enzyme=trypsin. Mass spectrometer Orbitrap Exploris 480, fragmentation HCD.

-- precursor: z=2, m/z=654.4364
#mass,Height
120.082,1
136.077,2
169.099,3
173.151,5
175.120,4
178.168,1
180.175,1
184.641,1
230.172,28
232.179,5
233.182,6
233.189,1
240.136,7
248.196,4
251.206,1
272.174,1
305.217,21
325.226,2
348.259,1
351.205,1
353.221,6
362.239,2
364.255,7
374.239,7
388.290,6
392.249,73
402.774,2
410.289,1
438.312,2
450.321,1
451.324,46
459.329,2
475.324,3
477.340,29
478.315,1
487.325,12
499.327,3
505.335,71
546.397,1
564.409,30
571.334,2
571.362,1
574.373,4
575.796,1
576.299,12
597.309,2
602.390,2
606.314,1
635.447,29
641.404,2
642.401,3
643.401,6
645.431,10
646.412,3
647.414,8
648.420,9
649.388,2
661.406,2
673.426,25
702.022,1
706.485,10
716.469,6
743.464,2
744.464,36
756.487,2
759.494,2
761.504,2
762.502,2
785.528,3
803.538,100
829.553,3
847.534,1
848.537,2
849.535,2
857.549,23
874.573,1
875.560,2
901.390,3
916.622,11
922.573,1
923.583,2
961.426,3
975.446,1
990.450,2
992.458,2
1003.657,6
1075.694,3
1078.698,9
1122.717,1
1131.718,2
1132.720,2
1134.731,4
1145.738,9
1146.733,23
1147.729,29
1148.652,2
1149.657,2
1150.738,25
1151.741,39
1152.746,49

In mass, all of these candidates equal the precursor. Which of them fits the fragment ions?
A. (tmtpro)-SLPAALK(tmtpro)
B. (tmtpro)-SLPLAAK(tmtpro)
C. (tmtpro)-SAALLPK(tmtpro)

A

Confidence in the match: secure
Ions assigned: 803.538 = y5, 392.249 = b1, 505.335 = b2, 451.324 = y1, 744.464 = b5, 564.409 = y2, 477.340 = a2, 635.447 = y3, 673.426 = b4, 857.549 = b6, 305.217 = cleaved tag, 487.325 = b2-H2O, 916.622 = y6, 645.431 = prec-H2O++, 706.485 = y4, 240.136 = internal PAA, 364.255 = a1, 353.221 = internal LPAA, 716.469 = a5, 829.553 = a6, 169.099 = internal PA, 602.390 = b3, 546.397 = y2-H2O